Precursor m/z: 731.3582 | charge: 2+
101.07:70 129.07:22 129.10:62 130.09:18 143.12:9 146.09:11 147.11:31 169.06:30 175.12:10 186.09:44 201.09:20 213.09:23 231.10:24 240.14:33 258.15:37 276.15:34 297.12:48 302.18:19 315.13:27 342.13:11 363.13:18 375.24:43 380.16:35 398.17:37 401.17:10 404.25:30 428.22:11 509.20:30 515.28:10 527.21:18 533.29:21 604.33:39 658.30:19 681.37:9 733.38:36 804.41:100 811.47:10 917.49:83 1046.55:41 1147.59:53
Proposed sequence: EGQTEIAEAEKEK
Probability correct: 0.99
Other possibilities: none
Mods: none; Elemental formula: C60H100N16O26; Precursor mass error: +1.6 ppm; Matched intensity: 78%; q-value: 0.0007; Residues the ladder does not order: E1-Q3
Fragment annotation: 101.07 imm(Q); 129.10 y1-H2O; 130.09 y1-NH3; 147.11 y1; 169.06 b2-H2O; 186.09 internal GQ; 201.09 internal AE; 213.09 internal TE-H2O; 231.10 internal TE; 258.15 y2-H2O; 276.15 y2; 297.12 b3-H2O; 315.13 b3; 398.17 b4-H2O; 401.17 internal AEAE; 404.25 y3; 515.28 y4-H2O; 527.21 b5-H2O; 533.29 y4; 604.33 y5; 658.30 b6; 733.38 y6; 804.41 y7; 917.49 y8; 1046.55 y9; 1147.59 y10

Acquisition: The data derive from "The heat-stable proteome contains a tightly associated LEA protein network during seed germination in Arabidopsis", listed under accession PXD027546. Taxon: Arabidopsis thaliana. Conditions of this sample: strain: Col-0; genotype: wild type; extract: heat-stable protein fraction. Enzyme: trypsin. Instrument = Q Exactive HF; fragmentation = HCD.